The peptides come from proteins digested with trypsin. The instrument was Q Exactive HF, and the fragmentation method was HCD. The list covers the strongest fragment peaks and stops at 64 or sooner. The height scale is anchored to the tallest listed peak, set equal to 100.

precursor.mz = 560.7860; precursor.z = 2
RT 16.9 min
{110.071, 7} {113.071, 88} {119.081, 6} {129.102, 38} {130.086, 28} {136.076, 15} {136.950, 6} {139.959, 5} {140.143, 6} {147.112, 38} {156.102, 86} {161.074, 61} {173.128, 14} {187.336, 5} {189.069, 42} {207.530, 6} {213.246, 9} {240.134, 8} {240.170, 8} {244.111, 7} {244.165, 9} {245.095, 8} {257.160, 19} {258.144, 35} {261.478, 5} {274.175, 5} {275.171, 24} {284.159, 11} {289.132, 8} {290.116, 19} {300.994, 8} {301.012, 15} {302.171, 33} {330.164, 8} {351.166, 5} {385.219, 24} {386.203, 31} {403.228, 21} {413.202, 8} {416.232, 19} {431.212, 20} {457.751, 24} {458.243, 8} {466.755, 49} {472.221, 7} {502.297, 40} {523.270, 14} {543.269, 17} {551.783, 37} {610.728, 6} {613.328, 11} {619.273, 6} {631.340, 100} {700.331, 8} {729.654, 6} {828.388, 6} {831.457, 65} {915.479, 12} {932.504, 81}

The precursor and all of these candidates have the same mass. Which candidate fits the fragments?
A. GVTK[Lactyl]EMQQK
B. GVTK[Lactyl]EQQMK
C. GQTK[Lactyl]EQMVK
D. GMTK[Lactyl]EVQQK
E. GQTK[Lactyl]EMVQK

Answer: D

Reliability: 0.90
Explained peaks: y1-H2O at 129.102; y1-NH3 at 130.086; y1 at 147.112; a2 at 161.074; b2 at 189.069; y2-H2O at 257.160; y2-NH3 at 258.144; TK[Lactyl]-CO internal at 274.175; y2 at 275.171; TK[Lactyl]-H2O internal at 284.159; b3 at 290.116; TK[Lactyl] internal at 302.171; K[Lactyl]E internal at 330.164; y3-H2O at 385.219; y3-NH3 at 386.203; y3 at 403.228; TK[Lactyl]E-H2O internal at 413.202; y6++ at 416.232; TK[Lactyl]E internal at 431.212; y7-H2O++ at 457.751; y7-NH3++ at 458.243; y7++ at 466.755; b4-H2O at 472.221; y4 at 502.297; y8-H2O++ at 523.270; parent-H2O++ at 551.783; y5-H2O at 613.328; b5 at 619.273; y5 at 631.340; b6-H2O at 700.331; b7-H2O at 828.388; y6 at 831.457; y7-NH3 at 915.479; y7 at 932.504